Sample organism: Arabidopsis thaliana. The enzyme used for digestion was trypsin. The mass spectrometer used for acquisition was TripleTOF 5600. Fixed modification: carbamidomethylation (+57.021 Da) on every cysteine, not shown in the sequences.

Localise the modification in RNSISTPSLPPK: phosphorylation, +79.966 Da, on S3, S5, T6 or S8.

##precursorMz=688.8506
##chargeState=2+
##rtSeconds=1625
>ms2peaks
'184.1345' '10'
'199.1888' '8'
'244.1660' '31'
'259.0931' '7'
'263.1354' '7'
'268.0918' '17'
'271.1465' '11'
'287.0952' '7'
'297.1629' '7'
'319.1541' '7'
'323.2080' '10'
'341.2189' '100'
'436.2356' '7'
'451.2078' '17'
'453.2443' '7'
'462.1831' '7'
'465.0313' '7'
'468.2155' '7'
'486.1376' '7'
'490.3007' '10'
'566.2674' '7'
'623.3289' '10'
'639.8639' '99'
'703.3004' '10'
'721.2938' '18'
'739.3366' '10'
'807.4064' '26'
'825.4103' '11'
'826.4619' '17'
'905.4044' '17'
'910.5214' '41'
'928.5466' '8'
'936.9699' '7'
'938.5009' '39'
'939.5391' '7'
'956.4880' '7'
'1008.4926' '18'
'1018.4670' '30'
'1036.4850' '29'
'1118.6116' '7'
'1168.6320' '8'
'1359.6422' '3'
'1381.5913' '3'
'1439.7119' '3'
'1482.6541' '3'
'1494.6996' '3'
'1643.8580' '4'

Localized to S3: RNS(ph)ISTPSLPPK. On the basis of y8 at 826.4619 and y9 at 939.5391, the site that fits is S3, not S5. When tested against y8 at 826.4619 and y9 at 939.5391, the placement at S3 holds and the placement at T6 does not. The ion evidence from y8 at 826.4619 and y9 at 939.5391 matches a modified S3 and not a modification on S8.

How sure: confident, 98%
Assigned peaks:
244.1660,y2
341.2189,y3
826.4619,y8
939.5391,y9
271.1465,b2
1036.4850,b9
323.2080,y3-H2O
721.2938,b6-H2O
825.4103,b8-H3PO4
905.4044,b8-H2O
938.5009,b9-H3PO4
1018.4670,b9-H2O
639.8639,parent-H3PO4++